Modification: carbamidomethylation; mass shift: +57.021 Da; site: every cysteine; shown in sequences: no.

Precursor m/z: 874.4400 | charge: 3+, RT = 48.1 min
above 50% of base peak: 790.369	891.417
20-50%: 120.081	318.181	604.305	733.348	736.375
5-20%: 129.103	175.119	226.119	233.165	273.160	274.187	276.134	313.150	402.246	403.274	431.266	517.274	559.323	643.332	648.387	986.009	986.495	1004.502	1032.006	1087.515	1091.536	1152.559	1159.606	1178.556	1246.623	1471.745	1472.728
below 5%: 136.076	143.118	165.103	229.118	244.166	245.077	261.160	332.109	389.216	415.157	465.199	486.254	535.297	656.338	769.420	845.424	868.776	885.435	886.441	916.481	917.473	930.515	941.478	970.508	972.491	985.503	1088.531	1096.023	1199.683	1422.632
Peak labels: 120.081: immonium F, 143.118: a2, 175.119: y1, 229.118: internal-DL, 233.165: internal-LF-28, 245.077: internal-DE, 261.160: internal-LF, 274.187: y2, 318.181: b3, 332.109: internal-DES, 389.216: internal-FIQ, 402.246: y3, 415.157: internal-QGND, 431.266: b4, 486.254: internal-KIDE, 517.274: y4, 559.323: b5, 604.305: y5, 733.348: y6, 790.369: y7, 845.424: b8, 891.417: y8, 916.481: b17^2+, 941.478: b9-17, 986.495: y9-18, 1004.502: y9, 1032.006: y19^2+, 1087.515: y20-17^2+, 1091.536: y10, 1096.023: y20^2+, 1152.559: y21^2+, 1178.556: y11, 1199.683: b11, 1422.632: y13
Candidates:
1. GLFIQGNDLKIDESSLTGESDQVR [very strong]
Modifications: none; Monoisotopic mass: 2620.2980 Da; Error: +0.1 ppm; Intensity explained: 73%; Bonds covered: 16 of 23; Protein match: Plasma membrane calcium-transporting ATPase 2 (ATP2B2, Q01814); Location: 226-249; Protein's organism: Homo sapiens; Order not fixed by the main ion series: G1-F3, G6-D8, L9-I11, D12-E13

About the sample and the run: The material is from Homo sapiens. For these spectra the fragmentation method was HCD.